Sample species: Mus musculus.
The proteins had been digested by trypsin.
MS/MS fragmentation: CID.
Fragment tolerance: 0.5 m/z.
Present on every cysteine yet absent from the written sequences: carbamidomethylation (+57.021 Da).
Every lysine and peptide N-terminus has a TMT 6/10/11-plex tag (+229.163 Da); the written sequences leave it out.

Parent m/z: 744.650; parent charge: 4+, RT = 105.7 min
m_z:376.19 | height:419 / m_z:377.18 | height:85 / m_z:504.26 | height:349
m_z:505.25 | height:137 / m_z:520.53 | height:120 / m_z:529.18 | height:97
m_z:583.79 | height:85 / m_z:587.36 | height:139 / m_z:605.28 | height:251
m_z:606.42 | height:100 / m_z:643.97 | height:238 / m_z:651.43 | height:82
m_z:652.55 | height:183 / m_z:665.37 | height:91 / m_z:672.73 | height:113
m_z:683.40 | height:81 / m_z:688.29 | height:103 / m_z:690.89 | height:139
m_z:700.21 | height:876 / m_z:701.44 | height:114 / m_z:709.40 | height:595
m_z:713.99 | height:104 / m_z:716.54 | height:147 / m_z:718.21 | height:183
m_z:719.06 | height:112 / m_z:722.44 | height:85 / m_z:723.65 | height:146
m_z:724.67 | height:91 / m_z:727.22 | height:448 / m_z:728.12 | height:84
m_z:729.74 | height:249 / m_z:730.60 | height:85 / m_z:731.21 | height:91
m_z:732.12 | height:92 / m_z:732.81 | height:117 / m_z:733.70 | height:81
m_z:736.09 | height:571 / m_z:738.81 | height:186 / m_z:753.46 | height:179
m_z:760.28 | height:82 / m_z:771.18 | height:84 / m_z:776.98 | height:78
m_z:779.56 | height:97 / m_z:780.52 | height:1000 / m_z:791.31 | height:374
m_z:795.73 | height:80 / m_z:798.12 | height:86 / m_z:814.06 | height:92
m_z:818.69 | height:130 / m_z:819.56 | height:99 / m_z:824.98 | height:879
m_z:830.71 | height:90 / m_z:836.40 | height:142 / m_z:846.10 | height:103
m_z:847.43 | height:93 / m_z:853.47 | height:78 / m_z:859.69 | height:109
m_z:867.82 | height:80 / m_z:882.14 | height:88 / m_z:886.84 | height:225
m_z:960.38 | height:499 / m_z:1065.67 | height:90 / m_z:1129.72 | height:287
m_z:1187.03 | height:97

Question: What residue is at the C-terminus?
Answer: K, lysine.

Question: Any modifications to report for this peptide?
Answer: Negative.

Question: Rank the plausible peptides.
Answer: EYHCLLQLLCPDFPLELTQK, very strong, 99%

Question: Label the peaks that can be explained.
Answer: y1 = 376.19 | y1 iso1 = 377.18 | y2 = 504.26 | y2 iso1 = 505.25 | b7++ or y3-H2O = 587.36 | y3 = 605.28 | y3 iso1 = 606.42 | b8++ = 643.97 | b9++ = 700.21 | y10++ = 709.40 | b10++ = 780.52 | y5 = 847.43 | b12++ = 886.84 | y6 or b13++ = 960.38 | b16++ = 1129.72

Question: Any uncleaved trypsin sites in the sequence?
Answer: None present.

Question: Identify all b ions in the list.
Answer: b8, b9, b10, b12 and b16.

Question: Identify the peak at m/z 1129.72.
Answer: The peak at m/z 1129.72 is the ion b16++, which here means the first 16 residues (EYHCLLQLLCPDFPLE), charge 2+.